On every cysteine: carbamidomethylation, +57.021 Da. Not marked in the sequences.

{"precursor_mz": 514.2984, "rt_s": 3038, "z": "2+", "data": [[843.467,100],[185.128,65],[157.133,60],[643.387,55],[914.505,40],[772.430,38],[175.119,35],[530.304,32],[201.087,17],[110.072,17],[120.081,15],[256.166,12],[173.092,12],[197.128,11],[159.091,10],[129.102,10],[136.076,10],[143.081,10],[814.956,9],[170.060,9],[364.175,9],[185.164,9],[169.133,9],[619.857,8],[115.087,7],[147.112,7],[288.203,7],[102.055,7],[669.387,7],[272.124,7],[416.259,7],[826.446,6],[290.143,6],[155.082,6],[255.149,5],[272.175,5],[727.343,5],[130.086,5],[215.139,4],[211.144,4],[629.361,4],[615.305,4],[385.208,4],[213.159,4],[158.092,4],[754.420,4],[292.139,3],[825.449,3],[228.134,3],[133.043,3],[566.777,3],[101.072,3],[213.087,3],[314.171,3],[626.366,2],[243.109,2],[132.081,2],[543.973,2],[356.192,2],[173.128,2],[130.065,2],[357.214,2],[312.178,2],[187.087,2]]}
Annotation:
| m/z | ion |
|---|---|
| 101.07 | immonium Q |
| 102.06 | immonium E |
| 115.09 | internal AA-CO |
| 143.08 | internal AA |
| 157.13 | a2 |
| 158.09 | y1-NH3 |
| 173.09 | internal AE-CO |
| 175.12 | y1 |
| 185.13 | b2 |
| 201.09 | internal AE |
| 228.13 | internal LN |
| 243.11 | internal NQ |
| 256.17 | b3 |
| 272.12 | internal AAE |
| 288.20 | y2 |
| 314.17 | internal AEL |
| 356.19 | internal LNQ |
| 357.21 | a4 |
| 385.21 | b4 |
| 416.26 | y3 |
| 530.30 | y4 |
| 626.37 | y5-NH3 |
| 643.39 | y5 |
| 754.42 | y6-H2O |
| 772.43 | y6 |
| 826.45 | y7-NH3 |
| 843.47 | y7 |
| 914.51 | y8 |
Interpretation: LAAELNQLR
Confidence: 99%
Modified residues: none | Molecular formula: C44H78N14O14 | Monoisotopic mass: 1026.5822 Da | Explained intensity: 71% | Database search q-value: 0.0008 | Protein match: Glial fibrillary acidic protein (GFAP, P14136) | Location: 97-105 | Organism: Homo sapiens | Precursor neutral mass: 1026.582 Da

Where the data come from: The biological material was derived from Homo sapiens. Sample details: material: tumor tissue; clinical group: papillary craniopharyngioma. The proteins had been digested by trypsin. For these measurements the instrument was Q Exactive Plus and fragmentation was done by HCD.